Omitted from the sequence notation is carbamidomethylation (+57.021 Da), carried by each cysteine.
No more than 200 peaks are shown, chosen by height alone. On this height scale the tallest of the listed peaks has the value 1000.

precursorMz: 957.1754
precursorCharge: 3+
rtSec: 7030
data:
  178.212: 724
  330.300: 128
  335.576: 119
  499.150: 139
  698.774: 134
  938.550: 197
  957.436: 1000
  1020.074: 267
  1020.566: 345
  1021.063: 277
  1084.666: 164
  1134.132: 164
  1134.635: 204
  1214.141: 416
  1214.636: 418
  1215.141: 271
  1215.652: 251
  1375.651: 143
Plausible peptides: {"LDTLCDLYETLTITQAVIFINTRR": "30%", "LDTLCDLYETLTITQAVIFLNTRR": "30%"}
I/L variants: identical fragment masses.
Peak annotations, taking the likeliest candidate: 938.550 y16 2+; 1020.074 y17 2+; 1134.132 y19 2+; 1134.635 y19 2+ 13C; 1214.141 y20 2+; 1214.636 y20 2+ 13C; 1215.141 y20 2+ 13C2; 1215.652 y20 2+ 13C3

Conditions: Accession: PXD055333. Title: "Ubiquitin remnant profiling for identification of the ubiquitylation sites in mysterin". Species sampled: Homo sapiens. Recorded for this sample: strain: HEK293T; material: cells; genotype: mysterin RING finger and RZ finger mutant (H4014N/H4509A) overexpression; extract: K-ε-GG ubiquitin remnant peptide enrichment. Peptides were produced with trypsin as the protease. How were the spectra acquired? On Orbitrap Fusion Lumos, using HCD.